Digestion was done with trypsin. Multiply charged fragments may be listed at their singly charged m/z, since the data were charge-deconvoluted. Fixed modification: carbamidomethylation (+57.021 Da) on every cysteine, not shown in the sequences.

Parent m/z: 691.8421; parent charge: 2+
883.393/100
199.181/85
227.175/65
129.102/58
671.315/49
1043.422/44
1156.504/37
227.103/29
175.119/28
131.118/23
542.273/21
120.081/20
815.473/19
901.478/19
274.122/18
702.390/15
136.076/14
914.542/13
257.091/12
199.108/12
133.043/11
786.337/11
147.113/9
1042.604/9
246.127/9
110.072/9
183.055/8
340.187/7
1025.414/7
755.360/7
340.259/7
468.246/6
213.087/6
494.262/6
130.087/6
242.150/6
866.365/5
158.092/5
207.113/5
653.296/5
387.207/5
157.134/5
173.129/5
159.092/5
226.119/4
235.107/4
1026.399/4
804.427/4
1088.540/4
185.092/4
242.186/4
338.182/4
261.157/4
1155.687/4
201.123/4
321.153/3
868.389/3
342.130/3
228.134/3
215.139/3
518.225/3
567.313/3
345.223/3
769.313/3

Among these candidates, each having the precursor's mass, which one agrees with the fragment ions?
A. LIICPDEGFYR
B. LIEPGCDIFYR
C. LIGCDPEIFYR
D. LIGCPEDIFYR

Choose A, LIICPDEGFYR. b and y ion matches: 10 for A, 4 for B, 4 for C and 4 for D.

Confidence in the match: very strong
Fragment annotation: 175.119 -> y(1), 338.182 -> y(2), 542.273 -> y(4), 671.315 -> y(5), 786.337 -> y(6), 883.393 -> y(7), 1043.422 -> y(8), 1156.504 -> y(9), 227.175 -> b(2), 340.259 -> b(3), 158.092 -> y(1)-NH3, 321.153 -> y(2)-NH3, 653.296 -> y(5)-H2O, 769.313 -> y(6)-NH3, 866.365 -> y(7)-NH3, 1025.414 -> y(8)-H2O, 1026.399 -> y(8)-NH3, 199.181 -> a(2), 185.092 -> PD-CO internal, 213.087 -> PD internal, 246.127 -> IC-CO internal, 274.122 -> IC internal, 342.130 -> PDE internal, 387.207 -> IIC internal, 120.081 -> immonium F, 133.043 -> immonium C(cam), 136.076 -> immonium Y